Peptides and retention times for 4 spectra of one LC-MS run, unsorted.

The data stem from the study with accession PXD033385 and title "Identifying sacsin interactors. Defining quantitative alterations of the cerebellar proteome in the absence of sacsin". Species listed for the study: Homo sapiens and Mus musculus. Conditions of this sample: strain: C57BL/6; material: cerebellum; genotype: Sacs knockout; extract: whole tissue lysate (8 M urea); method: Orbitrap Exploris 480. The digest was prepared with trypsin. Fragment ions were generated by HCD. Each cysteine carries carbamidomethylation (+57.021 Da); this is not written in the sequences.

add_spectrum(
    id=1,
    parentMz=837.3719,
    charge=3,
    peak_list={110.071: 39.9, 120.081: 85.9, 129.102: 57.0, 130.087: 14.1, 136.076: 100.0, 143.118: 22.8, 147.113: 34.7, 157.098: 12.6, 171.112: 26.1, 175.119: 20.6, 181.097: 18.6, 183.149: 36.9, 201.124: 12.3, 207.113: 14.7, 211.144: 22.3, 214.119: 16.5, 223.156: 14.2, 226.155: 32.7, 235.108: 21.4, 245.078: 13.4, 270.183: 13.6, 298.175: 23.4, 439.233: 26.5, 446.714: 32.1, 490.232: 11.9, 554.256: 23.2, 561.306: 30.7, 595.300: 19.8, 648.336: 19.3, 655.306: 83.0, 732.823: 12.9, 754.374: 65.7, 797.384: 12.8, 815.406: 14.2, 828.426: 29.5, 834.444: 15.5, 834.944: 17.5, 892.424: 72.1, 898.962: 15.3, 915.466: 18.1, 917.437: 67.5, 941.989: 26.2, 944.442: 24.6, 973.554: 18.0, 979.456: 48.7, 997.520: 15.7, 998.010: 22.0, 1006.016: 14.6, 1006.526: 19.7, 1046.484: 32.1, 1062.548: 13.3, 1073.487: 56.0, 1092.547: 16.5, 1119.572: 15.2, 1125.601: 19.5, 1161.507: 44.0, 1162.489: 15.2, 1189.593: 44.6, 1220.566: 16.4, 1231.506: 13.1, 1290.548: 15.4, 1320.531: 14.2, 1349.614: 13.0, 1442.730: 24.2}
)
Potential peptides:
1. ITQHFSTEEFEDEYVTDYTR, very high, 99%
Annotation: 175.12: y1 +R, 439.23: y3 +YT, 554.26: y4 +D, 655.31: y5 +T, 754.37: y6 +V, 917.44: y7 +Y, 1046.48: y8 +E, 1161.51: y9 +D, 1290.55: y10 +E, 815.41: b7, 944.44: b8 +E, 1073.49: b9 +E, 1220.57: b10 +F, 1349.61: b11 +E, 732.82: b12^2 +D, 797.38: b7-18, 201.12: internal VT, 207.11: internal FS-28, 235.11: internal FS, 245.08: internal ED, 110.07: imm. H, 120.08: imm. F, 136.08: imm. Y
Retention time: 53.9 min

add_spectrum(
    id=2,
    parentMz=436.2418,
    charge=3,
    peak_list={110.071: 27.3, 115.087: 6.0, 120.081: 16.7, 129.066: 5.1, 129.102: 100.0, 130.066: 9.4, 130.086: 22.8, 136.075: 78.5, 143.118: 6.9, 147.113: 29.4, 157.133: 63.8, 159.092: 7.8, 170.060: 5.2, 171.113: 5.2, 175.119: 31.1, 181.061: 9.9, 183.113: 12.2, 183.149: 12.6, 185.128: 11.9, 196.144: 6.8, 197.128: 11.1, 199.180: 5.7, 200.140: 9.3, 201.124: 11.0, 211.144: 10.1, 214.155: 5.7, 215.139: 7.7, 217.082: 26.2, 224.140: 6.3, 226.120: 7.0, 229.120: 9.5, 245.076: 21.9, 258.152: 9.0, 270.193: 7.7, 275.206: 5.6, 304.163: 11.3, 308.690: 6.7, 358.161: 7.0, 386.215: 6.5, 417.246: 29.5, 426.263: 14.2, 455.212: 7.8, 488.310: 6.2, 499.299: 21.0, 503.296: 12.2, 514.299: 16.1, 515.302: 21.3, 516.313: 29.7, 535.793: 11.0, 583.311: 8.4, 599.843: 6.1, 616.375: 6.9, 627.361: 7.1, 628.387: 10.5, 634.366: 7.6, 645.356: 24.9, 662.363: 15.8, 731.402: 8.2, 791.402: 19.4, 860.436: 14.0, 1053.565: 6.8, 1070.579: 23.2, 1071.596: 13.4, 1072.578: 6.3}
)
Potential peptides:
1. QRTLYEVLER, very high, 99%
Annotation: 175.12: y1 +R, 304.16: y2 +E, 417.25: y3 +L, 516.31: y4 +V, 645.36: y5 +E, 386.22: b3 +QRT, 499.30: b4 +L, 662.36: b5 +Y, 791.40: b6 +E, 634.37: a5, 136.08: imm. Y
Further peaks fit a co-eluting peptide: ALDEIKPLEDLNNKK [z=4] - 147.11: y1, 185.13: b2, 275.21: y2, 503.30: y4, 616.38: y5, 731.40: y6, 1070.58: y9
Retention time: 40.3 min

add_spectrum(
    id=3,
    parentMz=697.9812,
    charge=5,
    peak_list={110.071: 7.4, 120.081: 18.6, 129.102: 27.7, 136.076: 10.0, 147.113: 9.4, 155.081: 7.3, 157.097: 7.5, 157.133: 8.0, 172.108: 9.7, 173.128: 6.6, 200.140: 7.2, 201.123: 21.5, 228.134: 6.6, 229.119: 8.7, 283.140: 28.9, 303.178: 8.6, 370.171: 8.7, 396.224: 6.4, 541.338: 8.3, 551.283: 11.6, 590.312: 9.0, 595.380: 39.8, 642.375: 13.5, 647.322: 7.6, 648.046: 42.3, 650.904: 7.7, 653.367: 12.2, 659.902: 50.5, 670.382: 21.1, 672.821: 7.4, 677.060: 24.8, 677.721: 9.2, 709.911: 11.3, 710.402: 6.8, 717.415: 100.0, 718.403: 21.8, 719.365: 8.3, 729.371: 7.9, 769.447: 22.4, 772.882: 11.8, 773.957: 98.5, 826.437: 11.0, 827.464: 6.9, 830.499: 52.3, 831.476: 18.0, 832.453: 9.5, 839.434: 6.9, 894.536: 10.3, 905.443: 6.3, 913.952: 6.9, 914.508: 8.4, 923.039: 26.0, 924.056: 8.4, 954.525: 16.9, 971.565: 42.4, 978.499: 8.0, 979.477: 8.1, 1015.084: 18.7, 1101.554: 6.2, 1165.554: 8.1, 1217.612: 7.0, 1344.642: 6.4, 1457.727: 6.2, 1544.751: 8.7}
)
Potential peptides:
1. KIGELEVGQM(+15.99)ENISPGQIIDEPIRPVNIPRK, very high, 99%
Annotation: 147.11: y1 +K, 595.38: y10^2, 659.90: y11^2 +E, 717.42: y12^2 +D, 773.96: y13^2 +I, 830.50: y14^2 +I, 894.54: y15^2 +Q, 923.04: y16^2 +G, 971.57: y17^2 +P, 648.05: y17^3, 1015.08: y18^2 +S, 677.06: y18^3, 541.34: b5, 670.38: b6 +E, 769.45: b7 +V, 954.53: b9 +GQ, 1101.55: b10 +M(+15.99), 551.28: b10^2, 1344.64: b12 +EN, 672.82: b12^2, 1457.73: b13 +I, 729.37: b13^2, 1544.75: b14 +S, 772.88: b14^2, 913.95: b17^2 +PGQ, 129.10: y1-18, 650.90: y11-18^2, 905.44: b17-17^2, 155.08: internal PG, 157.10: internal VG, 173.13: internal IS-28, 200.14: internal NI-28, 201.12: internal IS, 228.13: internal NI, 229.12: internal EV, 283.14: internal PGQ, 370.17: internal SPGQ, 396.22: internal PGQI
Retention time: 55.1 min

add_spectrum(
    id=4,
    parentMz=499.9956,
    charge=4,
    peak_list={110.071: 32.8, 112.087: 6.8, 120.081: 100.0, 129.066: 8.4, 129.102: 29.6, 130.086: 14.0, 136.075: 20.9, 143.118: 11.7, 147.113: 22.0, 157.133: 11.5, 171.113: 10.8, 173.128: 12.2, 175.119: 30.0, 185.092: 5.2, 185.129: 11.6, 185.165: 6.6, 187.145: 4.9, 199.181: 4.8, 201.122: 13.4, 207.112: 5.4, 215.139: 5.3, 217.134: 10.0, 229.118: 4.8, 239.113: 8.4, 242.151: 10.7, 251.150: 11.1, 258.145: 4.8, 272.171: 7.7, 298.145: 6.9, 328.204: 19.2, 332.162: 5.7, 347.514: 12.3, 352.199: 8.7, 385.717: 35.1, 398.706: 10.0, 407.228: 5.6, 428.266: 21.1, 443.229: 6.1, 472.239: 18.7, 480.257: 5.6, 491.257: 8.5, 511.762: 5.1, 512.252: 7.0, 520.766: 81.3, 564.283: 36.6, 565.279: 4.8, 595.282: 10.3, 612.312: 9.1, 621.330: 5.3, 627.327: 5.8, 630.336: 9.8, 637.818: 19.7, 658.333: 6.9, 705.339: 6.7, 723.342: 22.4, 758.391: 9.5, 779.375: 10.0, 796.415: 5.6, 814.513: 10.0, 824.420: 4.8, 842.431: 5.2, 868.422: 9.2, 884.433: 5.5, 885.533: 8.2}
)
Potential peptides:
1. LHTQDQFSPFSFSSGRR, very high, 99%
Annotation: 175.12: y1 +R, 130.09: y3^3 +GR, 398.71: y7^2, 472.24: y8^2 +F, 520.77: y9^2 +P, 347.51: y9^3, 564.28: y10^2 +S, 637.82: y11^2 +F, 251.15: b2 +LH, 352.20: b3 +T, 480.26: b4 +Q, 595.28: b5 +D, 298.15: b5^2, 723.34: b6 +Q, 779.38: y7-17, 511.76: y9-18^2, 512.25: y9-17^2, 185.09: internal SP, 239.11: internal HT, 332.16: internal FSP, 110.07: imm. H, 112.09: imm. R-17, 120.08: imm. F
Retention time: 42.7 min